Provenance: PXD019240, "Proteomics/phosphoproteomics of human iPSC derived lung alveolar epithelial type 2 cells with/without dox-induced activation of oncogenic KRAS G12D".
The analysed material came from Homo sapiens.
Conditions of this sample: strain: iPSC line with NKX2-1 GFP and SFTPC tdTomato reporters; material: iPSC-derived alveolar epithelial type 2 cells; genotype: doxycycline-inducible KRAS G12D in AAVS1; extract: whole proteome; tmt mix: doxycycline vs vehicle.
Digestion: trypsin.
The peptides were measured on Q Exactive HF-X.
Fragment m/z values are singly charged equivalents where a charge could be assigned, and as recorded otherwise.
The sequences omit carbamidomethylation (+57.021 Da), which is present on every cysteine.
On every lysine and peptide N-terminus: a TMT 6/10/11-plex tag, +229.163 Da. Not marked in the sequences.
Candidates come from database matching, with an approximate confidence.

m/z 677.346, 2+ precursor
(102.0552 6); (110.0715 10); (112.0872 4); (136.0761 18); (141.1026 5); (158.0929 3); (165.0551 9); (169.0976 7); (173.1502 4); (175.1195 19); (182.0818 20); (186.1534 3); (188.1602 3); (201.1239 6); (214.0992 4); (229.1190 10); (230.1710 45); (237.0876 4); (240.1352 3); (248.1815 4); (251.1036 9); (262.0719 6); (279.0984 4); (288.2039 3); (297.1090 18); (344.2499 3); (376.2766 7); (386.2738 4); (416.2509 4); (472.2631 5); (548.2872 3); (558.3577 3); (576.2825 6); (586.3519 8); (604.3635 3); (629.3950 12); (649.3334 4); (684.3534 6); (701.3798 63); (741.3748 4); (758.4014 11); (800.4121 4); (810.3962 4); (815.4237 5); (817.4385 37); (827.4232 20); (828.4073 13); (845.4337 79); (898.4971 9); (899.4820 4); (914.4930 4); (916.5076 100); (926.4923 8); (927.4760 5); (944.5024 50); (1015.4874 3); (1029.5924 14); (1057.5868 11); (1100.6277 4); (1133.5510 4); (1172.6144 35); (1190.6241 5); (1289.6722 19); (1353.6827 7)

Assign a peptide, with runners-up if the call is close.
RAEDGSVIDY, 0.99

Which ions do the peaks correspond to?
102.0552 imm(E); 112.0872 imm(R-NH3); 136.0761 imm(Y); 182.0818 y1; 201.1239 int(ID-CO); 229.1190 int(ID); 230.1710 whole tag; 279.0984 y2-H2O; 297.1090 y2; 386.2738 b1; 558.3577 a3; 586.3519 b3; 684.3534 b4-NH3; 701.3798 b4; 741.3748 b5-NH3; 758.4014 b5; 817.4385 a6; 827.4232 b6-H2O; 828.4073 b6-NH3; 845.4337 b6; 916.5076 a7; 926.4923 b7-H2O; 927.4760 b7-NH3; 944.5024 b7; 1029.5924 a8; 1057.5868 b8; 1172.6144 b9; 1353.6827 precursor

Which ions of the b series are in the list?
b1, b3, b4, b5, b6, b7, b8 and b9.

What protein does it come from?
Annexin A2 (ANXA2, P07355), residues 179 to 188 (other genes whose proteins hold it: 1).

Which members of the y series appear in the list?
y1 and y2.